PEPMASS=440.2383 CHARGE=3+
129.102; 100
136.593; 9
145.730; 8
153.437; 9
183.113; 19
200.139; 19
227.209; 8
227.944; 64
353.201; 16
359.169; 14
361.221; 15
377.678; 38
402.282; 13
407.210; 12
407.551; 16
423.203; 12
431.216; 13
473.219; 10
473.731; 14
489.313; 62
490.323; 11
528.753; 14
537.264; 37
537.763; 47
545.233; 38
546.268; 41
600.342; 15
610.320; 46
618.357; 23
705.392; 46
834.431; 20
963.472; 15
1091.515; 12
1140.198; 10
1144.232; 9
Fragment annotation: 402.282 y(3), 489.313 y(4), 618.357 y(5), 705.392 y(6), 353.201 y(6)^2+, 834.431 y(7), 963.472 y(8), 1091.515 y(9), 546.268 y(9)^2+, 610.320 y(10)^2+, 129.102 y(1)-H2O, 600.342 y(5)-H2O, 473.731 y(8)-NH3^2+, 537.264 y(9)-H2O^2+, 537.763 y(9)-NH3^2+
Proposed peptide: VKQEESESVRK
Reliability: 99%
Not ruled out: -
Monoisotopic mass: 1317.6888 Da
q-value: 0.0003
Source protein: Platelet-activating factor acetylhydrolase (Pla2g7, Q60963)
Location: 208-218
Observed mass: 1317.693 Da

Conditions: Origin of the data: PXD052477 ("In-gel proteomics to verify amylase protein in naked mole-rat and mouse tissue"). Species in the dataset: Mus musculus and Heterocephalus glaber. Enzyme: trypsin. Fragment spectra were generated by HCD and measured on Orbitrap Exploris 480.